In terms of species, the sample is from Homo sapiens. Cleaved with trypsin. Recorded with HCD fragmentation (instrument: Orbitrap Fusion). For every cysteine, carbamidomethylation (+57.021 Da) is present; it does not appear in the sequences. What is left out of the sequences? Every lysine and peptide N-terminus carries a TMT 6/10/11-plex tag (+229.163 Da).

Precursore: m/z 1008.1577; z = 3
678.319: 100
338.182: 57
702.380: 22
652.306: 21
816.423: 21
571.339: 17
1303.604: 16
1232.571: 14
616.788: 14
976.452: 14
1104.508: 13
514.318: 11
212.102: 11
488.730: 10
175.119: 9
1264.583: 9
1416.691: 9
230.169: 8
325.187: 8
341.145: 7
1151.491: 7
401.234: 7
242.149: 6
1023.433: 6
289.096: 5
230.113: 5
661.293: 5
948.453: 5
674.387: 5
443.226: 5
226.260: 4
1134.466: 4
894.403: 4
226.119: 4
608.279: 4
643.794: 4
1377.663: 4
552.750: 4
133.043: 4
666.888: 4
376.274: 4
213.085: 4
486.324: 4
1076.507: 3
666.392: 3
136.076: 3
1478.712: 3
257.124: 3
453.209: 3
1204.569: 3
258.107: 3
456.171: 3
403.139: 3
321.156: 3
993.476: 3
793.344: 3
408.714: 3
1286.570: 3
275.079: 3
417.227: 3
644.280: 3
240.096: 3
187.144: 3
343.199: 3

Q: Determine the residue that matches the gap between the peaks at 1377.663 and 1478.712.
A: It works out to 101.049, which fits threonine (T) (residue mass 101.048).

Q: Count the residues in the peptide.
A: Residue count: 25.

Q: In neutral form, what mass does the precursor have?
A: That works out to 3021.451 Da: (m/z − 1.00728) × 3.

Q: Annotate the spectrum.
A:
y(1) +R: 175.119
y(2) +Y: 338.182
y(3) +D: 453.209
y(6) +PGA: 678.319
y(7) +D: 793.344
y(9) +ET: 1023.433
y(10) +Q: 1151.491
y(11) +I: 1264.583
y(12) +L: 1377.663
y(13) +T: 1478.712
b(2) +GN: 401.234
b(3) +L: 514.318
b(4) +G: 571.339
b(5) +M: 702.380
b(6) +N: 816.423
b(7) +C: 976.452
b(8) +Q: 1104.508
b(9) +Q: 1232.571
b(10) +A: 1303.604
b(11) +L: 1416.691
y(2)-NH3: 321.156
y(6)-NH3: 661.293
y(10)-NH3: 1134.466
b(10)-NH3: 1286.570
a(3): 486.324
a(5): 674.387
a(7): 948.453
a(9): 1204.569
QT-H2O internal: 212.102
DP internal: 213.085
PGA internal: 226.119
QT internal: 230.113
QE-H2O internal: 240.096
LQ internal: 242.149
QQ internal: 257.124
QE internal: 258.107
NC internal: 275.079
CQ internal: 289.096
LQT-H2O internal: 325.187
DPGA internal: 341.145
LQT internal: 343.199
NCQ internal: 403.139
immonium C(cam): 133.043
immonium Y: 136.076
tag ion: 230.169

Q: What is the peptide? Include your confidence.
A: GNLGMNCQQALQTLIQETDPGADYR
How sure: 99%

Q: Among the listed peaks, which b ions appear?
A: b2, b3, b4, b5, b6, b7, b8, b9, b10 and b11.

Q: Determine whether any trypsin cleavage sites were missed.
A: No, none.